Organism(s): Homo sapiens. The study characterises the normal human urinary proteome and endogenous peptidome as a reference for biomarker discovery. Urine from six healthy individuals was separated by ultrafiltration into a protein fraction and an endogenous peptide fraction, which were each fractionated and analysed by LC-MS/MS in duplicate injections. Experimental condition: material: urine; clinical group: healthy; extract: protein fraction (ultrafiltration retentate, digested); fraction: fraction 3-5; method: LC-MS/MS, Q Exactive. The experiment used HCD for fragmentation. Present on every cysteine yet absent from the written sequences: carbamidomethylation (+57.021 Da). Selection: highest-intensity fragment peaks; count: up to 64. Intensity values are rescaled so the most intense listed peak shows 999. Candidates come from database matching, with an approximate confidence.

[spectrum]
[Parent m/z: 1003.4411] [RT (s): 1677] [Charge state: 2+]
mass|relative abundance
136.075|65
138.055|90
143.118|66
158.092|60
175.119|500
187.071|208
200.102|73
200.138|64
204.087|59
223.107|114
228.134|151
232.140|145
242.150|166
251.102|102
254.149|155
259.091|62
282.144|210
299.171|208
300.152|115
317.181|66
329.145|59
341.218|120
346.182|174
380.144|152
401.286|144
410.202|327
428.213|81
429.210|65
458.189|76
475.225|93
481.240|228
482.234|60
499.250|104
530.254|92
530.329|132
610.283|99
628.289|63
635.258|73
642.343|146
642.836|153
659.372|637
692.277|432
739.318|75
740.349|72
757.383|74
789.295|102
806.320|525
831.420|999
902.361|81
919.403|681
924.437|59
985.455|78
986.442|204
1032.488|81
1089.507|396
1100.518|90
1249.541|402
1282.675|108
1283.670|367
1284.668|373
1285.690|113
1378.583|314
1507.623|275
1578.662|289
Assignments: 175.119 (y1 +R), 232.140 (y2 +G), 346.182 (y3 +N), 475.225 (y4 +E), 635.258 (y5 +C), 692.277 (y6 +G), 806.320 (y7 +N), 919.403 (y8 +L), 1032.488 (y9 +I), 1089.507 (y10 +G), 1249.541 (y11 +C), 1378.583 (y12 +E), 1507.623 (y13 +E), 1578.662 (y14 +A), 187.071 (b2 +EG), 300.152 (b3 +L), 428.213 (b4 +Q), 499.250 (b5 +A), 628.289 (b6 +E), 158.092 (y1-17), 789.295 (y7-17), 282.144 (b3-18), 410.202 (b4-18), 481.240 (b5-18), 610.283 (b6-18), 739.318 (b7-18), 200.102 (internal QA), 200.138 (internal LN-28), 228.134 (internal LN), 242.150 (internal LQ), 259.091 (internal EE), 299.171 (internal GLQ), 329.145 (internal QAE), 341.218 (internal ILN), 458.189 (internal QAEE)
Likeliest peptide: EGLQAEECGILNGCENGR 99%
Modified residues: only the fixed ones
Molecular formula: C78H128N26O32S2
Mass error: +2.3 ppm
Matched intensity: 59%
Bonds covered: 16 of 17
Species: Homo sapiens
Measured neutral mass: 2004.868 Da
Stretches of unproven order: E1-G2